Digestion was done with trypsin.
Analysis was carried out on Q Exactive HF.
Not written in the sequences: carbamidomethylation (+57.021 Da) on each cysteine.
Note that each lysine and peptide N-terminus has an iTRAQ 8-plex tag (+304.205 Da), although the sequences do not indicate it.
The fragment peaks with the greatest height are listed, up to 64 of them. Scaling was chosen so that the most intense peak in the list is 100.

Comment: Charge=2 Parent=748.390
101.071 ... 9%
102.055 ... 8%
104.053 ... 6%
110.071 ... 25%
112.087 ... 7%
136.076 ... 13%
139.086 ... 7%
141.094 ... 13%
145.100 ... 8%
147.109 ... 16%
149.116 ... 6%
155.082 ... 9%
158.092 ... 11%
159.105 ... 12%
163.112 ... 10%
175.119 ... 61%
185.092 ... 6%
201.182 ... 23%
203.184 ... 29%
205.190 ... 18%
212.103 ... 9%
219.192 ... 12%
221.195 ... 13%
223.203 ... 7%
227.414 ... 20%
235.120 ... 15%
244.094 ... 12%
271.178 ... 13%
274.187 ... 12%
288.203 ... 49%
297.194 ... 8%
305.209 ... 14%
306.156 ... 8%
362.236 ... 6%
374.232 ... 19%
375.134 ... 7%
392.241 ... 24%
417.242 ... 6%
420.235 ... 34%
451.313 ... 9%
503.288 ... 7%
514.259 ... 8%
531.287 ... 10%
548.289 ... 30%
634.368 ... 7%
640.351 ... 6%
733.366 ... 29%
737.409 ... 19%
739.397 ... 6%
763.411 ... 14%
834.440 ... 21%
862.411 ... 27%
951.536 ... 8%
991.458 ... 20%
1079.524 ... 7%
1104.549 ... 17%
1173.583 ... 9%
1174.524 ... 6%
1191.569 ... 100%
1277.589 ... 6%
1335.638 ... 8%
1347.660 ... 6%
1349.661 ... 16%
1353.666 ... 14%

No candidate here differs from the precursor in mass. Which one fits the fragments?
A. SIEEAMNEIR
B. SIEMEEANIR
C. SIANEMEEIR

Best fit: A

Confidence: very high, 99%
Fragment annotation: b8-17 = 1191.569; y1 = 175.119; y2 = 288.203; y6 = 733.366; y7 = 862.411; b1 = 392.241; b5 = 834.440; y8 = 991.458; y9 = 1104.549; b4 = 763.411; cleaved tag = 305.209; y2-17 = 271.178; int(NE) = 244.094; y1-17 = 158.092; y4 = 531.287; E immonium = 102.055; y4-17 = 514.259; b3 = 634.368; int(MNE) = 375.134; R-17 immonium = 112.087; b7 = 1079.524; parent-18(2+) = 739.397; y3 = 417.242; M immonium = 104.053